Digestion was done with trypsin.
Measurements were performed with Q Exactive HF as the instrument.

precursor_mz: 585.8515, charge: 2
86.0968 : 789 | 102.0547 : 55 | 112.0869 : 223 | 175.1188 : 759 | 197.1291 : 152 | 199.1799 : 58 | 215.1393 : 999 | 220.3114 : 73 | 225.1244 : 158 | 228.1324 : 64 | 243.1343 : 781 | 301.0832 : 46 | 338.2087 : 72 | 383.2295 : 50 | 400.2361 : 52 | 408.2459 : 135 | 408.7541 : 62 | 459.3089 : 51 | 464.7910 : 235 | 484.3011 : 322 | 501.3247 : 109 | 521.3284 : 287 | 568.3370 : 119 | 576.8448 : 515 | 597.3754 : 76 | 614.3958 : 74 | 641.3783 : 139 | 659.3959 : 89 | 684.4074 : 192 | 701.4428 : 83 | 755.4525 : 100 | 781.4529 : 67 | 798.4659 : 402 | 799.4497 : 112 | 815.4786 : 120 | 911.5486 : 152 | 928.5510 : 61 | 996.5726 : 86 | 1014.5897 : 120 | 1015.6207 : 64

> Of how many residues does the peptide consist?
10 residues.

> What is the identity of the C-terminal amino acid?
That is arginine (R).

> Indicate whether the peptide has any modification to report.
No modifications to list.

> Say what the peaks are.
86.10  immonium L/I
102.05  a1
112.09  immonium R-NH3
175.12  y1
215.14  a2
225.12  b2-H2O
228.13  internal-IN
243.13  b2
338.21  b3-H2O
408.25  y7²⁺
464.79  y8²⁺
484.30  y4-NH3
501.32  y4
521.33  y9²⁺
576.84  prec-H2O²⁺
597.38  y5-NH3
684.41  y6-NH3
701.44  y6
798.47  y7-NH3
815.48  y7
911.55  y8-NH3
928.55  y8
996.57  b9

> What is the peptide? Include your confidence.
ELINSLGLRR (confidence 99%)

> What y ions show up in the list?
y1, y4, y6, y7, y8 and y9.

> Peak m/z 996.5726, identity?
m/z 996.5726: b9, the first 9 residues (ELINSLGLR), charge 1+.